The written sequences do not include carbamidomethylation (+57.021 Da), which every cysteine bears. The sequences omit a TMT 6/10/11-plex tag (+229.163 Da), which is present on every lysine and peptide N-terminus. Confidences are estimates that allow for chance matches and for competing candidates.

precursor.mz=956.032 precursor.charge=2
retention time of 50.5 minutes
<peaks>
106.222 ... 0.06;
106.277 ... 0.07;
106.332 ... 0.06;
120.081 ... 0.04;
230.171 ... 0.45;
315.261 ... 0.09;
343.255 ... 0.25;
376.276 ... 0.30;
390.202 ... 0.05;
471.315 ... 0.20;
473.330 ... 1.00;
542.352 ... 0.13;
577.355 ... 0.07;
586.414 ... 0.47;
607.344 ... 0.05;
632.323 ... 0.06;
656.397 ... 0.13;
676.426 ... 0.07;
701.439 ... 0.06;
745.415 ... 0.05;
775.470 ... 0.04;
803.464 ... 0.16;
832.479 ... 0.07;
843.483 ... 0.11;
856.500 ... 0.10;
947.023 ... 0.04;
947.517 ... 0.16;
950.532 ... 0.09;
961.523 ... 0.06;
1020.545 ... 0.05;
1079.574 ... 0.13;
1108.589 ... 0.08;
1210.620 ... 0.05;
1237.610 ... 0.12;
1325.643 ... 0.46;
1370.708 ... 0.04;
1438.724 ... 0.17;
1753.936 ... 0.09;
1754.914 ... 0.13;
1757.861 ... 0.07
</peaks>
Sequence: LQANFFEMDIPK
Chance of being right: 99%
Mods: only the fixed ones
Intensity explained: 79%
Bonds covered: 11 of 11
Precursor neutral mass: 1910.049 Da
Residues the ladder does not order: none
Marked peaks:
120.081	F immonium
230.171	tag ion
315.261	a1
343.255	b1
376.276	y1
471.315	b2
473.330	y2
542.352	b3
586.414	y3
656.397	b4
701.439	y4
775.470	a5
803.464	b5
832.479	y5
947.023	precursor-H2O++
947.517	precursor-NH3++
950.532	b6
961.523	y6
1079.574	b7
1108.589	y7
1210.620	b8
1325.643	b9
1438.724	b10

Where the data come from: Sampled organism(s): Rattus norvegicus. The sample: material: adenohypophysis; multiplexed conditions: negative control and GnRH (gonadorelin) treated. The enzyme used for digestion was trypsin. The fragmentation method was HCD, and the measurements were made on Q Exactive HF.